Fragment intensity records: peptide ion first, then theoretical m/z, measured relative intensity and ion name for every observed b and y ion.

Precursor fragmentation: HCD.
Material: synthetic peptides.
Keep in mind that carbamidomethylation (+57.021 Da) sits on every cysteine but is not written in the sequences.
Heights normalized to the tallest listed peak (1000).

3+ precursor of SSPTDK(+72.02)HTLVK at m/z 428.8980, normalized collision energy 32
• 147.113:444 <y1>
• 175.071:624 <b2>
• 230.660:4 <y4 2+>
• 246.181:179 <y2>
• 272.124:2 <b3>
• 299.190:11 <y5 2+>
• 359.265:59 <y3>
• 373.172:8 <b4>
• 399.248:143 <y6 2+>
• 413.190:24 <b7 2+>
• 456.761:81 <y7 2+>
• 460.313:138 <y4>
• 507.285:230 <y8 2+>
• 555.811:1000 <y9 2+>
• 569.791:8 <b10 2+>
• 597.372:63 <y5>
• 599.327:35 <y10 2+>
• 797.488:54 <y6>
• 912.515:117 <y7>
• 1013.563:118 <y8>

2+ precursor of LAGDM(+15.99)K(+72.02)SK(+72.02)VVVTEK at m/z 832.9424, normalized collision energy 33
• 147.113:319 <y1>
• 185.128:219 <b2>
• 242.150:94 <b3>
• 276.155:271 <y2>
• 357.177:85 <b4>
• 377.203:1000 <y3>
• 476.271:609 <y4>
• 496.242:26 <b8 2+>
• 504.212:49 <b5>
• 575.340:492 <y5>
• 654.858:108 <y10 2+>
• 674.408:337 <y6>
• 704.328:46 <b6>
• 740.882:29 <y12 2+>
• 776.400:80 <y13 2+>
• 791.360:24 <b7>
• 874.524:293 <y7>
• 961.556:844 <y8>
• 991.477:96 <b8>
• 1090.545:132 <b9>
• 1161.672:369 <y9>
• 1189.613:80 <b10>
• 1288.682:21 <b11>
• 1308.708:57 <y10>
• 1423.735:30 <y11>
• 1480.756:113 <y12>

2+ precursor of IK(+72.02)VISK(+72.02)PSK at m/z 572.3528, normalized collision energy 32
• 147.113:214 <y1>
• 234.145:75 <y2>
• 266.160:28 <y4 2+>
• 314.207:883 <b2>
• 331.198:735 <y3>
• 366.219:20 <y6 2+>
• 413.276:258 <b3>
• 499.300:28 <b8 2+>
• 515.811:138 <y8 2+>
• 526.360:25 <b4>
• 531.314:68 <y4>
• 613.392:34 <b5>
• 618.346:829 <y5>
• 731.430:577 <y6>
• 830.498:1000 <y7>
• 910.561:9 <b7>
• 1030.614:164 <y8>

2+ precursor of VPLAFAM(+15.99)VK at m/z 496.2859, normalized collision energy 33
• 147.113:137 <y1>
• 197.128:285 <b2>
• 246.181:36 <y2>
• 310.213:32 <b3>
• 381.250:31 <b4>
• 393.217:96 <y3>
• 446.752:572 <y8 2+>
• 464.254:153 <y4>
• 611.322:335 <y5>
• 682.359:1000 <y6>
• 746.391:42 <b7>
• 795.443:525 <y7>
• 892.496:141 <y8>

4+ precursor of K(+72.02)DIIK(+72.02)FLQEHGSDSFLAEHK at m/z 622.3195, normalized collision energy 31
• 147.113:405 <y1>
• 207.111:45 <y3 2+>
• 248.150:194 <b5 3+>
• 284.172:438 <y2>
• 299.171:124 <y5 2+>
• 316.150:1000 <b2>
• 371.721:220 <b5 2+>
• 372.706:28 <y6 2+>
• 413.214:169 <y3>
• 416.222:176 <y7 2+>
• 429.234:830 <b3>
• 484.251:502 <y4>
• 485.261:332 <b11 3+>
• 542.318:268 <b4>
• 597.336:104 <y5>
• 614.291:99 <y11 2+>
• 678.813:196 <y12 2+>
• 724.376:31 <y18 3+>
• 742.435:174 <b5>
• 744.404:106 <y6>
• 831.436:28 <y7>
• 872.918:22 <y15 2+>
• 1227.575:23 <y11>

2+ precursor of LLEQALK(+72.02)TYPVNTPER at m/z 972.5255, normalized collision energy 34
• 175.119:738 <y1>
• 227.175:258 <b2>
• 356.218:85 <b3>
• 401.214:196 <y3>
• 484.277:62 <b4>
• 502.262:100 <y4>
• 555.314:242 <b5>
• 616.305:68 <y5>
• 715.373:53 <y6>
• 812.426:883 <y7>
• 975.489:573 <y8>
• 1076.537:1000 <y9>
• 1276.653:636 <y10>
• 1389.737:689 <y11>
• 1460.774:219 <y12>